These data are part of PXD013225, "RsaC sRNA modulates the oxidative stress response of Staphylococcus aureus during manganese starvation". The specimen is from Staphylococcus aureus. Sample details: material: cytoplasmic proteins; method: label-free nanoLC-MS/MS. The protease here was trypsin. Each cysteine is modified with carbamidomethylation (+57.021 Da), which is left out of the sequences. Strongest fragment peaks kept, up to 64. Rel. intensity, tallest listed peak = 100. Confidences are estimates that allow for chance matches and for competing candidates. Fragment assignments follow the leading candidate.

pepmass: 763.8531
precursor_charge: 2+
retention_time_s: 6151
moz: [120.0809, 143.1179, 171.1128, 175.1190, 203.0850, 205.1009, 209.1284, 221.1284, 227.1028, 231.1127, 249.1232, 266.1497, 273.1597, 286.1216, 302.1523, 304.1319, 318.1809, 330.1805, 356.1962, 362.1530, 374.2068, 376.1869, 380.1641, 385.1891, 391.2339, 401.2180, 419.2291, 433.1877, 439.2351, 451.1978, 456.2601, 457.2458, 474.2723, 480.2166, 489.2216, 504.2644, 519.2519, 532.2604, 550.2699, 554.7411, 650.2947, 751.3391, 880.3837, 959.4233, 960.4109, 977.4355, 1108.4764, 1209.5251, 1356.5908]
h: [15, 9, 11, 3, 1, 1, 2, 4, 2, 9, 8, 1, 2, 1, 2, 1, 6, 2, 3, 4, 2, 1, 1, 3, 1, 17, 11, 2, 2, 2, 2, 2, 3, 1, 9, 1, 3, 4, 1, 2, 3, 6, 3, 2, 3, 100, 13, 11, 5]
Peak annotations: 120.0809 is F immonium, 143.1179 is a2, 171.1128 is b2, 175.1190 is y1, 221.1284 is int(FT-CO), 227.1028 is int(PE), 231.1127 is int(FT-H2O), 249.1232 is int(FT), 318.1809 is b3, 362.1530 is int(FTM-H2O), 380.1641 is int(FTM), 391.2339 is a4, 401.2180 is b4-H2O, 419.2291 is b4, 480.2166 is y8-H2O^2+, 489.2216 is y8^2+, 519.2519 is y4, 532.2604 is b5-H2O, 550.2699 is b5, 554.7411 is y9^2+, 650.2947 is y5, 751.3391 is y6, 880.3837 is y7, 959.4233 is y8-H2O, 960.4109 is y8-NH3, 977.4355 is y8, 1108.4764 is y9, 1209.5251 is y10, 1356.5908 is y11
Call: AVFTMPETMSQER
Assignment confidence: 99%
Modifications: none
Formula: C64H103N17O22S2
Precursor mass error: +0.8 ppm
Share of listed intensity explained: 88%
Bonds covered: 9 of 12
Order taken from the database: A1-V2, S10-E12